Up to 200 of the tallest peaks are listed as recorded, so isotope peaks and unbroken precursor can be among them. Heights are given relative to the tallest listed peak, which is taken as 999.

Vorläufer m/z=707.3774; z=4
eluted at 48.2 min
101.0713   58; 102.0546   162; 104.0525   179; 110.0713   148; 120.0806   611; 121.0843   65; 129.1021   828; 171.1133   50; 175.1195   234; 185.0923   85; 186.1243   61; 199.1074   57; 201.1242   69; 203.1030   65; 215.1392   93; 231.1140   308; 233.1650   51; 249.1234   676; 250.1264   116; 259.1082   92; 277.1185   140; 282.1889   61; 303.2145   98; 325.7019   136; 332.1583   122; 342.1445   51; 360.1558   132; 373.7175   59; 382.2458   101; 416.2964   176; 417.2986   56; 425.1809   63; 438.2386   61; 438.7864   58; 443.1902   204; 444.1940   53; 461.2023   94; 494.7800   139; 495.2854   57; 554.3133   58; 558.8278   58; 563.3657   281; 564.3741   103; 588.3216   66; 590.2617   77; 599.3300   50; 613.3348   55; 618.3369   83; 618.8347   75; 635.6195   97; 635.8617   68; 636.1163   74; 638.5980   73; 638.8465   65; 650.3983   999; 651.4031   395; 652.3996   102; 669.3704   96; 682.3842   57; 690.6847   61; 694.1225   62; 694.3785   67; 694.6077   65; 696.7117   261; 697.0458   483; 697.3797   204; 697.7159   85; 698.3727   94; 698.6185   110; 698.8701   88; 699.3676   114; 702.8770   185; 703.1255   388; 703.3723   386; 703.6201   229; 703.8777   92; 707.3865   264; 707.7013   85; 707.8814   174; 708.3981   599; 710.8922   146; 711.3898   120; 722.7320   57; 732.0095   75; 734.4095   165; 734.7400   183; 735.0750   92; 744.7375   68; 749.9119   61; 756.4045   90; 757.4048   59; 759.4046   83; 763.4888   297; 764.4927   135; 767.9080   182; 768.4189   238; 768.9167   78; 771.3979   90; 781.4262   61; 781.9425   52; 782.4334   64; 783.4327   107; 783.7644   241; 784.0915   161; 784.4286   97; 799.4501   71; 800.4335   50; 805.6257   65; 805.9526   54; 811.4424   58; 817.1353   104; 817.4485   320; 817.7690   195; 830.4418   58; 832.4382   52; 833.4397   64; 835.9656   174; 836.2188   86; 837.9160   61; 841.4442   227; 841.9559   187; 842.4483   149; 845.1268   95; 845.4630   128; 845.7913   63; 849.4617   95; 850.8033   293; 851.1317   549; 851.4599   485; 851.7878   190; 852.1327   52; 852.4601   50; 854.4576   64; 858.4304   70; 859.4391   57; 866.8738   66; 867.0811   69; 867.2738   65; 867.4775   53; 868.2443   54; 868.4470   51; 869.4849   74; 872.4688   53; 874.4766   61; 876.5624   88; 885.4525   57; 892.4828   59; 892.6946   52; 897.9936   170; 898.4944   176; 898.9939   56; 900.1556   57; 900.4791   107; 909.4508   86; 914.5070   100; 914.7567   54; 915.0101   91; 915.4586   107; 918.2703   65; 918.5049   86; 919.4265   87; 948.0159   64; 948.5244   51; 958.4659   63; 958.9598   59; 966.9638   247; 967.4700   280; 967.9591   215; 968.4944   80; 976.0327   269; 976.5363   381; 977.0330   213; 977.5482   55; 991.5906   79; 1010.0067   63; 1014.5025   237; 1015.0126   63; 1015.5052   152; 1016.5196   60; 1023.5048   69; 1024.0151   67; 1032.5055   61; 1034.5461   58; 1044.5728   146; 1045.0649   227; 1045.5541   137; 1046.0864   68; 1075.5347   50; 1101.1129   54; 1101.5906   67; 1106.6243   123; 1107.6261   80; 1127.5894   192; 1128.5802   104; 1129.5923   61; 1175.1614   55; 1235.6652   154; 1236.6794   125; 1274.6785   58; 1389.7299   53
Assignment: EFTTFLHGVLFNGKEDDLLSFLKR
Confidence in the match: 0.99
Not ruled out: nothing close
Calculated monoisotopic mass: 2825.4752 Da
Matched intensity: 55%
Backbone bonds with an ion: 20 of 23
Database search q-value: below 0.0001
Taxon: Akkermansia muciniphila
Precursor neutral mass: 2825.480 Da
Order taken from the database: E1-F2, G8-V9
Interpreted peaks: 175.1195 (y1) | 303.2145 (y2) | 416.2964 (y3) | 563.3657 (y4) | 282.1889 (y4²⁺) | 650.3983 (y5) | 325.7019 (y5²⁺) | 763.4888 (y6) | 382.2458 (y6²⁺) | 876.5624 (y7) | 438.7864 (y7²⁺) | 991.5906 (y8) | 1106.6243 (y9) | 1235.6652 (y10) | 618.3369 (y10²⁺) | 682.3842 (y11²⁺) | 710.8922 (y12²⁺) | 767.9080 (y13²⁺) | 841.4442 (y14²⁺) | 897.9936 (y15²⁺) | 976.0327 (y17²⁺) | 1044.5728 (y18²⁺) | 696.7117 (y18³⁺) | 1101.1129 (y19²⁺) | 734.4095 (y19³⁺) | 783.4327 (y20³⁺) | 850.8033 (y22³⁺) | 277.1185 (b2) | 1032.5055 (b9) | 759.4046 (y13-NH3²⁺) | 832.4382 (y14-H2O²⁺) | 259.1082 (b2-H2O) | 360.1558 (b3-H2O) | 461.2023 (b4-H2O) | 858.4304 (b7-H2O) | 1014.5025 (b9-H2O) | 1127.5894 (b10-H2O) | 1274.6785 (b11-H2O) | 909.4508 (b16-H2O²⁺) | 966.9638 (b17-H2O²⁺) | 1023.5048 (b18-H2O²⁺) | 102.0546 (a1) | 249.1234 (a2) | 702.8770 (parent-H2O⁴⁺) | 703.1255 (parent-NH3⁴⁺) | 185.0923 (internal TT-H2O) | 186.1243 (internal GK) | 201.1242 (internal LS) | 203.1030 (internal TT) | 110.0713 (immonium H) | 120.0806 (immonium F) | 121.0843 (immonium F+i) | 250.1264 (a2+i) | 417.2986 (y3+i) | 564.3741 (y4+i) | 618.8347 (y10²⁺+i) | 651.4031 (y5+i) | 697.0458 (y18³⁺+i) | 697.3797 (y18³⁺+2i) | 697.7159 (y18³⁺+3i) | 703.3723 (parent-NH3⁴⁺+i) | 703.6201 (parent-NH3⁴⁺+2i) | 711.3898 (y12²⁺+i) | 734.7400 (y19³⁺+i) | 735.0750 (y19³⁺+2i) | 764.4927 (y6+i) | 783.7644 (y20³⁺+i) | 851.1317 (y22³⁺+i) | 851.4599 (y22³⁺+2i) | 851.7878 (y22³⁺+3i) | 859.4391 (b7-H2O+i) | 898.4944 (y15²⁺+i) | 898.9939 (y15²⁺+2i) | 967.4700 (b17-H2O²⁺+i) | 976.5363 (y17²⁺+i) | 977.0330 (y17²⁺+2i) | 1015.5052 (b9-H2O+i) | 1024.0151 (b18-H2O²⁺+i) | 1107.6261 (y9+i)

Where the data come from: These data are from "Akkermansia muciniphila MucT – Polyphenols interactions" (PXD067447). This sample is of Akkermansia muciniphila ATCC BAA-835 origin. Proteins were digested with trypsin. Instrument and fragmentation method: Orbitrap Exploris 480, HCD.